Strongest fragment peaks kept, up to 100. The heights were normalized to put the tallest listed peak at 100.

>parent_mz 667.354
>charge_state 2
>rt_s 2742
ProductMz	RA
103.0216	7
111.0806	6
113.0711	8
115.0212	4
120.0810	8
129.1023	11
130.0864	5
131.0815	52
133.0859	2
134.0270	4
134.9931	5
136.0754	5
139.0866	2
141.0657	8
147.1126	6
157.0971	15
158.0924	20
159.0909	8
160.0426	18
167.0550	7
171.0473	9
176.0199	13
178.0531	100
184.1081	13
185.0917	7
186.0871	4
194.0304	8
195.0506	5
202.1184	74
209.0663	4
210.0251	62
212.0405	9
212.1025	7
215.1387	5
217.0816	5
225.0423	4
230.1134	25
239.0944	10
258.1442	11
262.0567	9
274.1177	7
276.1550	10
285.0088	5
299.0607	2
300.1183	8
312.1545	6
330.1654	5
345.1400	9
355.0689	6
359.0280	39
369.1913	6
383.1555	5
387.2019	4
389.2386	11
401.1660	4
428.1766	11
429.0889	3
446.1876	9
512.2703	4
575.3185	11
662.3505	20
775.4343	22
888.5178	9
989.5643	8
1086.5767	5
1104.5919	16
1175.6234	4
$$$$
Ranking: {"(+57.02)-TADTIISWLEK": "75%", "anything else": "25%"}
Fragment assignments: {"y1-H2O+": 129.1023, "y1-NH3+": 130.0864, "a1+": 131.0815, "y1+": 147.1126, "imm W": 159.0909, "a2+": 202.1184, "b2-H2O+": 212.1025, "b2+": 230.1134, "y2-H2O+": 258.1442, "y2+": 276.1550, "DTI-H2O internal": 312.1545, "DTI internal": 330.1654, "b3+": 345.1400, "ISW-H2O internal": 369.1913, "ISW internal": 387.2019, "y3+": 389.2386, "b4-H2O+": 428.1766, "b4+": 446.1876, "y4+": 575.3185, "y5+": 662.3505, "y6+": 775.4343, "y7+": 888.5178, "y8+": 989.5643, "y9-H2O+": 1086.5767, "y9+": 1104.5919, "y10+": 1175.6234}

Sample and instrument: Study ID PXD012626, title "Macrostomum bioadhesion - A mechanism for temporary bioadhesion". The sample originates from Macrostomum lignano. Sample details: strain: DV1; material: adhesive footprints. Peptides were produced with trypsin as the protease. The mass spectrometer used was Q Exactive, with HCD as the fragmentation method.